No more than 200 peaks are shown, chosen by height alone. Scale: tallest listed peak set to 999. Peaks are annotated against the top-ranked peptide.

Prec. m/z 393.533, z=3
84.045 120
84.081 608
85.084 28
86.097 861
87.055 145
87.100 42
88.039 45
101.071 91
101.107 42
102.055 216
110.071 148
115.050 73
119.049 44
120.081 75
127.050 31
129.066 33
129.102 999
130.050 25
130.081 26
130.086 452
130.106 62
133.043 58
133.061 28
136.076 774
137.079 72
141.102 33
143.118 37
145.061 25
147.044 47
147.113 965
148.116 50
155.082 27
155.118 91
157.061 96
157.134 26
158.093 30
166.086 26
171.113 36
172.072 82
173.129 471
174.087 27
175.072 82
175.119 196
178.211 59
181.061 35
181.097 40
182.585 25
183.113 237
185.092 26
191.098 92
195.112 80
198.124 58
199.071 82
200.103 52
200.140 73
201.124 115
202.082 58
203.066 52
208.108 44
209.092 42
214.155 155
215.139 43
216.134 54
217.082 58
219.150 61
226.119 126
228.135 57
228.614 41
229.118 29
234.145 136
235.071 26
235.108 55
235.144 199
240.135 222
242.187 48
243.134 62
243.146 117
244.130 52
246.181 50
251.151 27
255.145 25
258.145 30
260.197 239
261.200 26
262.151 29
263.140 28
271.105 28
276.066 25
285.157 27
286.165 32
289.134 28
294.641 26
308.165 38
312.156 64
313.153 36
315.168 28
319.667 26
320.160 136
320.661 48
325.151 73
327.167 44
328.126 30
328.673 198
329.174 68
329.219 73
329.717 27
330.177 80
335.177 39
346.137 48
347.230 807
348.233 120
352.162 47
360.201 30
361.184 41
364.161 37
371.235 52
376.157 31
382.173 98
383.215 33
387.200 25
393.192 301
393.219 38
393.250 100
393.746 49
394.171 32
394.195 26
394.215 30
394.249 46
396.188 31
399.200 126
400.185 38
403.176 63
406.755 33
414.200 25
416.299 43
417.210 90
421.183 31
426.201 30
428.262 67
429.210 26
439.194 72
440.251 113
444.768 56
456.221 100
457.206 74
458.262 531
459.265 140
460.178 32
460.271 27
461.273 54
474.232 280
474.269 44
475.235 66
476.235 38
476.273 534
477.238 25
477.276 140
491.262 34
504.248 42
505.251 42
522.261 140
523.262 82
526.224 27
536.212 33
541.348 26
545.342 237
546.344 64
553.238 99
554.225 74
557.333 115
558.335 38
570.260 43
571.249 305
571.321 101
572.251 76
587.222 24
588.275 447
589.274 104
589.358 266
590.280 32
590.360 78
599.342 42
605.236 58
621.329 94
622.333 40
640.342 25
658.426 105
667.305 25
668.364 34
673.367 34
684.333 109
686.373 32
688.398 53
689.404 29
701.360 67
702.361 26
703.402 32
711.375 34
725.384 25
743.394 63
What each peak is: y1 +K (147.113); y2 +L (260.197); y3 +S (347.230); y4 +E (476.273); y5 +L (589.358); b2 +KN (243.146); b3 +S (330.177); b4 +S (417.210); b5 +G (474.232); y1-H2O (129.102); y1-NH3 (130.086); y2-H2O (242.187); y3-H2O (329.219); y4-H2O (458.262); y6-H2O (686.373); y7-H2O (743.394); b2-NH3 (226.119); b3-NH3 (313.153); b4-H2O (399.200); b4-NH3 (400.185); b4-H2O++ (200.103); b5-H2O (456.221); b5-NH3 (457.206); b5-H2O++ (228.614); b6-H2O (571.249); b7-H2O (684.333); a1 (101.107); precursor-H2O+++ (387.200); internal NSSG (346.137); immonium E-H2O (84.045); immonium K-NH3 (84.081); immonium L/I (86.097); immonium N (87.055); immonium E (102.055); immonium K-NH3 M+1 (85.084); immonium L/I M+1 (87.100); y1 M+1 (148.116); y2 M+1 (261.200); y3 M+1 (348.233); y4-H2O M+1 (459.265); y4-H2O M+2 (460.271); b5 M+1 (475.235); b5 M+2 (476.235); b5 M+3 (477.238); y4 M+1 (477.276); b6-H2O M+1 (572.251); y5 M+1 (590.360)
Best hit: KNSSGN(deam)LESLK picked at isotope +1 (confidence 90%)
Stretches of unproven order: K1-N2

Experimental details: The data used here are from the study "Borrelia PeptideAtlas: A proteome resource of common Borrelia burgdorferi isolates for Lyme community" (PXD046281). The origin of the sample is Borreliella burgdorferi. Recorded for this sample: run type: fraction series; strain: B31-5A4; extract: total proteome, high pH reversed-phase fractionation; fraction: fraction 12.